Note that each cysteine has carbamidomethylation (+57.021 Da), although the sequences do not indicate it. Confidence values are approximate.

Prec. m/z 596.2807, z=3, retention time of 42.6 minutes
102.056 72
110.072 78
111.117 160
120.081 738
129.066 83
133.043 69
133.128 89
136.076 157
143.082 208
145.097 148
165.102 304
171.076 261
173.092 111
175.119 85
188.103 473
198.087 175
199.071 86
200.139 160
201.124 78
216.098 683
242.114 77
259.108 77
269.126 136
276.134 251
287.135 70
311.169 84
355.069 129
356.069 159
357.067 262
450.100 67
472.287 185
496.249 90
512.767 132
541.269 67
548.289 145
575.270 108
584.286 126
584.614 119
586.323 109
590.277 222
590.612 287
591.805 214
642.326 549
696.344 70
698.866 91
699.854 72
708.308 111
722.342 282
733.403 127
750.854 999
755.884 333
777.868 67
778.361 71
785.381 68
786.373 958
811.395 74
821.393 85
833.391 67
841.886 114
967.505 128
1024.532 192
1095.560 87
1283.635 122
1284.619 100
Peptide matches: {"NTAGCTSAGPHFNPLSR": "firm"}
Modified residues: only the fixed ones; Formula: C74H115N25O25S; Calculated monoisotopic mass: 1785.8217 Da; Explained intensity: 64%; Backbone bonds with an ion: 11 of 16; Protein match: Superoxide dismutase [Cu-Zn] (SOD1, P00441); Location: 54-70; Observed mass: 1785.820 Da; Order not shown by the fragments: N1-T2, P10-H11, F12-N13, P14-S16
Fragment annotation: {"110.072": "immonium H", "120.081": "immonium F", "129.066": "internal AG", "133.043": "immonium C(cam)", "145.097": "internal TA-CO", "173.092": "internal TA", "175.119": "y1", "188.103": "a2", "198.087": "b2-H2O", "199.071": "b2-NH3", "201.124": "internal LS", "216.098": "b2", "269.126": "b3-H2O", "287.135": "b3", "472.287": "y4", "512.767": "y9++", "548.289": "y10++", "590.277": "parent-H2O+++", "590.612": "parent-NH3+++", "591.805": "y11++", "642.326": "y12++", "722.342": "y13++", "733.403": "y6", "750.854": "y14++", "777.868": "y15-NH3++", "786.373": "y15++", "967.505": "y8", "1024.532": "y9", "1095.560": "y10", "1283.635": "y12"}

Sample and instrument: Taxonomy: Homo sapiens. Recorded for this sample: strain: Jurkat; extract: K-GG peptide immunoprecipitation; method: SILAC triple labelling (light/medium/heavy), basic reversed-phase fractionation; fraction: basic reversed-phase fraction 8. Fragmentation technique: HCD.